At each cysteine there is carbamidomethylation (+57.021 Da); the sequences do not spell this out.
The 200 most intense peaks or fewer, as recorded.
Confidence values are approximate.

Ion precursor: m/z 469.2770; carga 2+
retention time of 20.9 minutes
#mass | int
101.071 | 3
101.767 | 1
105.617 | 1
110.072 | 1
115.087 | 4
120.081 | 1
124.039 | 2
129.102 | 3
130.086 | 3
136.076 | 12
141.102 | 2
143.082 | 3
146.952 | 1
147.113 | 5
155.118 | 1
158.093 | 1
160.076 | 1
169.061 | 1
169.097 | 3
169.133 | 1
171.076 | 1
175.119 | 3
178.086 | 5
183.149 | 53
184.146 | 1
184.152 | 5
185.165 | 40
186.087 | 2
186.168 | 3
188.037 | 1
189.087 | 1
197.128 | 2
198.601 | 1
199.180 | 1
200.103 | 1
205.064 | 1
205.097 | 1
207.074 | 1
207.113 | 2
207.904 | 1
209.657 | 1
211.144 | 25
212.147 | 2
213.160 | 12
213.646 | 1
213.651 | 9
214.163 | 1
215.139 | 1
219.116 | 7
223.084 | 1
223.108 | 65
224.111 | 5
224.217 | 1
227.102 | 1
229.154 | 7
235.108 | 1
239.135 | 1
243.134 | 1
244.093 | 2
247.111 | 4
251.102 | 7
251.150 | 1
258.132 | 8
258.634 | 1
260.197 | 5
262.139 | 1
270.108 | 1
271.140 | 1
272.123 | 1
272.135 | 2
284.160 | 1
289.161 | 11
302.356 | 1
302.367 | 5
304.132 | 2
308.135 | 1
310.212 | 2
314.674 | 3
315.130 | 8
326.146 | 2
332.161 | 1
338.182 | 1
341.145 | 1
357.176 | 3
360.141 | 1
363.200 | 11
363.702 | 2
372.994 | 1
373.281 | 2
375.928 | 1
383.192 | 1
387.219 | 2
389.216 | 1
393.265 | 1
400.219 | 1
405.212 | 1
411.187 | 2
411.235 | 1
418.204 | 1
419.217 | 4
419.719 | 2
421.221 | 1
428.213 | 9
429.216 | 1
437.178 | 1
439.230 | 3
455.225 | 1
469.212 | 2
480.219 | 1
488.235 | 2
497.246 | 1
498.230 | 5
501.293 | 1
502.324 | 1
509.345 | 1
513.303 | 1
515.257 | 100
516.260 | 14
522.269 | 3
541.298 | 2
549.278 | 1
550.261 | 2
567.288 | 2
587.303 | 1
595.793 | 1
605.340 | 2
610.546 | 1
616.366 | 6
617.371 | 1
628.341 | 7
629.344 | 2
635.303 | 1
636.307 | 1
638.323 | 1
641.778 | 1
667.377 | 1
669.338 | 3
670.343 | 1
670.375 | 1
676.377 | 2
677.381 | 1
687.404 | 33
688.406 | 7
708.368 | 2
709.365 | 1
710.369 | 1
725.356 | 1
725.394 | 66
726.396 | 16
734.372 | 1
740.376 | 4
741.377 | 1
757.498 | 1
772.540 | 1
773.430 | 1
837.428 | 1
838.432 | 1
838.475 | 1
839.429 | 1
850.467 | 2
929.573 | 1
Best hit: VLPLPENR
P(correct): 0.99
Modified residues: none | Formula: C42H72N12O12 | Calculated mass: 936.5393 Da | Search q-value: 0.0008
Peaks accounted for: 515.257 y4 | 725.394 y6 | 183.149 int(LP-28) | 185.165 a2 | 211.144 int(LP) | 726.396 y6 iso1 | 516.260 y4 iso1 | 213.160 b2 | 363.200 y6^2 | 289.161 y2 | 258.132 y4^2 | 628.341 y5 | 498.230 y4-17 | 184.152 int(LP-28) iso1 | 175.119 y1 | 314.674 y5^2 | 186.168 a2 iso1 | 272.135 y2-17 | 708.368 y6-17 | 244.093 int(EN) | 310.212 b3 | 629.344 y5 iso1 | 363.702 y6^2 iso1 | 212.147 int(LP) iso1 | 418.204 y3 | 258.634 y4^2 iso1 | 709.365 y6-17 iso1 | 710.369 y6-17 iso2 | 227.102 int(PE) | 158.093 y1-17 | 497.246 y4-18 | 341.145 int(PEN) | 214.163 b2 iso1 | 838.475 y7

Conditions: The sample originates from Legionella pneumophila. Digest: trypsin. Tandem mass spectra were obtained on Q Exactive by means of HCD fragmentation.